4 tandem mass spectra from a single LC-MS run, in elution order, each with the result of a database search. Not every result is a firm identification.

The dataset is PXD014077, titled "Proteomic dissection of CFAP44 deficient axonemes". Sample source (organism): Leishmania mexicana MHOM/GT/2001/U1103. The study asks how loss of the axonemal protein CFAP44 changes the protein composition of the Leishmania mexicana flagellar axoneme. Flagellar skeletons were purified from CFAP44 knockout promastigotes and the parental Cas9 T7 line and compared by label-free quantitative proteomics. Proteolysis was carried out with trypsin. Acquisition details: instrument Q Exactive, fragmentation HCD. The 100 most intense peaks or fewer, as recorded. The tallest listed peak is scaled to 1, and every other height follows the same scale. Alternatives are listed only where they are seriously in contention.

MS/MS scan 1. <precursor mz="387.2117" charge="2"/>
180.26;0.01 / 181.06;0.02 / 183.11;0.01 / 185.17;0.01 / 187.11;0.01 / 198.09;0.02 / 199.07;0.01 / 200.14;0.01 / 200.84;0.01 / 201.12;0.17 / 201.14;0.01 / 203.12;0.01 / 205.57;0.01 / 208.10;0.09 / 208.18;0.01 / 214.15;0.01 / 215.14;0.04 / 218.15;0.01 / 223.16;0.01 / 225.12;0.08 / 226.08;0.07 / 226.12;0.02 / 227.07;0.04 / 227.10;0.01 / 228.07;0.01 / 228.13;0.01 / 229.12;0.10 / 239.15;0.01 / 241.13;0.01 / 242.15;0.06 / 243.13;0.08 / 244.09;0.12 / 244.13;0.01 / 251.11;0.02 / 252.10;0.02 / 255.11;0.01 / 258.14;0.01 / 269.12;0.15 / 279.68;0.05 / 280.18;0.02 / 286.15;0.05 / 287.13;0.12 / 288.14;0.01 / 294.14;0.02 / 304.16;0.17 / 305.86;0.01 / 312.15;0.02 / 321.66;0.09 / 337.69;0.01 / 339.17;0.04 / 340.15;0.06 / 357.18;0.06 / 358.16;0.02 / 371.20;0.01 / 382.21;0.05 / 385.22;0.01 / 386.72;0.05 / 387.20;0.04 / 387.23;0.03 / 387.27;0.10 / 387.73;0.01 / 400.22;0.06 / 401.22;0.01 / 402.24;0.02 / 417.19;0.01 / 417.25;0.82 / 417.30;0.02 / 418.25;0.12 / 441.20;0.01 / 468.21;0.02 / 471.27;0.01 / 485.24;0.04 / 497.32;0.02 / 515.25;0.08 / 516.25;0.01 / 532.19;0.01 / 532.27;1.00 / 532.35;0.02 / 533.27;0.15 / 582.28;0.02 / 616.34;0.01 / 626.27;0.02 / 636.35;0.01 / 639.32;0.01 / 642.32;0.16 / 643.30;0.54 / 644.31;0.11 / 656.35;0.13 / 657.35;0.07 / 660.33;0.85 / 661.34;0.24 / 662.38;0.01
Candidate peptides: not identified

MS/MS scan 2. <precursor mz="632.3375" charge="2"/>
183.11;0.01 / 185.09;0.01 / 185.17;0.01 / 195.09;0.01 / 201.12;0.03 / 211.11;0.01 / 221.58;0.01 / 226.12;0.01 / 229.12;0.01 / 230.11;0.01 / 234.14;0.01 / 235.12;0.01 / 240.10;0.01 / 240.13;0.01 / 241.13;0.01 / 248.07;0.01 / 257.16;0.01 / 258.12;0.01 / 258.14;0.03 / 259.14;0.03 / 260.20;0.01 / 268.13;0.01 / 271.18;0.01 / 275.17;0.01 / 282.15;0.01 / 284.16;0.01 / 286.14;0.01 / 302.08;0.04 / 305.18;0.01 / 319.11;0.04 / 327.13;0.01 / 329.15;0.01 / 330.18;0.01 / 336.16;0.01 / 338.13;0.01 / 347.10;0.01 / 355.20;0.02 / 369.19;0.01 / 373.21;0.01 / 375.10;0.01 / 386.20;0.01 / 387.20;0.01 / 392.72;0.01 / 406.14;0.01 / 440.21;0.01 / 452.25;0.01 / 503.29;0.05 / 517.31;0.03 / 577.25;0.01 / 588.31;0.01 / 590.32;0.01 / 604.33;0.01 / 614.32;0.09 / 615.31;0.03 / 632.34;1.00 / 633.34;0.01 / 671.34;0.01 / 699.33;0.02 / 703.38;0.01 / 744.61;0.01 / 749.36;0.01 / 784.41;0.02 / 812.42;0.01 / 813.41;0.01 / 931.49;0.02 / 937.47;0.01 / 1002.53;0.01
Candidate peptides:
1. HGRGQYIFASK	more likely than not, 65%
2. anything else	less likely, 35%
Peak labels:
m/z 632.34: p++
m/z 699.33: b_6
m/z 234.14: y_2
m/z 305.18: y_3
m/z 671.34: a_6
m/z 452.25: y_4
m/z 812.42: b_7
m/z 195.09: b_2

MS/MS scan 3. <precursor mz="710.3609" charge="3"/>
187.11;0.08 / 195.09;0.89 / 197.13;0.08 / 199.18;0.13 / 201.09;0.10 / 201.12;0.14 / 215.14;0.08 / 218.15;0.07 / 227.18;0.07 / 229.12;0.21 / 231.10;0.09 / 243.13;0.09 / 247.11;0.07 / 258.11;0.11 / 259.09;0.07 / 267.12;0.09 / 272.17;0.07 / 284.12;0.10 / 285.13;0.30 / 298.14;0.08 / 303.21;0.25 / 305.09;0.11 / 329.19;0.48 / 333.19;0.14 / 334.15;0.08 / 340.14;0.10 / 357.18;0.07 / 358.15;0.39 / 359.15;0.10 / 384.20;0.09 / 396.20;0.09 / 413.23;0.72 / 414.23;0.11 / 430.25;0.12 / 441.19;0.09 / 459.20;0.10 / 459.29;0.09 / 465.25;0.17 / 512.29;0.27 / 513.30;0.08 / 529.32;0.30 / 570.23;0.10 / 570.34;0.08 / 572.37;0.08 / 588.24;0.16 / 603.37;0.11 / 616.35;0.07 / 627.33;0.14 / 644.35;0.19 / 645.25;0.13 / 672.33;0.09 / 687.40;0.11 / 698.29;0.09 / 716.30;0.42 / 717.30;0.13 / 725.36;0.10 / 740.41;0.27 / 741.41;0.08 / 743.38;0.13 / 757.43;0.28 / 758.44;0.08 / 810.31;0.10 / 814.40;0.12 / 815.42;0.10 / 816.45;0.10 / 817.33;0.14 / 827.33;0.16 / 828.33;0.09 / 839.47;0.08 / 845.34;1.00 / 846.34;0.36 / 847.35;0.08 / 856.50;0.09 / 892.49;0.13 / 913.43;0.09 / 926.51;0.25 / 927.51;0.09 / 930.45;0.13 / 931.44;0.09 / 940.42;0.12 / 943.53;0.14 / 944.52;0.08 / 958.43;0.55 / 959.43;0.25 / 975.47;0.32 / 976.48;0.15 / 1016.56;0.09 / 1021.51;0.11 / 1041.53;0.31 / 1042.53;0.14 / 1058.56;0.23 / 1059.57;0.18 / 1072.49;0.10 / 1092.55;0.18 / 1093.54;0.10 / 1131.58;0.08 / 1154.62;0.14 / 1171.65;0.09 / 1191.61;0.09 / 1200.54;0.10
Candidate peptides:
1. SRAVEEAAEEAGLSLSPVWK	more likely than not, 70%
2. anything else	less likely, 30%
Peak labels:
m/z 529.32: y_4
m/z 512.29: y_4-NH3
m/z 333.19: y_2
m/z 743.38: b_7
m/z 814.40: b_8
m/z 725.36: b_7-H2O
m/z 1072.49: b_10
m/z 1200.54: b_12
m/z 816.45: y_7
m/z 672.33: b_6
m/z 513.30: y_4-NH3 M+1
m/z 616.35: y_5

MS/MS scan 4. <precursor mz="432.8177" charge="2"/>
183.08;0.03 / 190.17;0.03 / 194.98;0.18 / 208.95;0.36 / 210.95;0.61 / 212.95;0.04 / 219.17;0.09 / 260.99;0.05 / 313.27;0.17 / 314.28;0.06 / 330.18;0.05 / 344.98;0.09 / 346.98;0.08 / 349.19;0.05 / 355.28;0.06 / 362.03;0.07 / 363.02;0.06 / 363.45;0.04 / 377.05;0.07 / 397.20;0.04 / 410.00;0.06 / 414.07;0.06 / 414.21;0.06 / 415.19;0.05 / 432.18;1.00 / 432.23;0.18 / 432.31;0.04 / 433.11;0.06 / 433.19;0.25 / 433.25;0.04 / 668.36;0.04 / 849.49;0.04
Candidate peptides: no confident match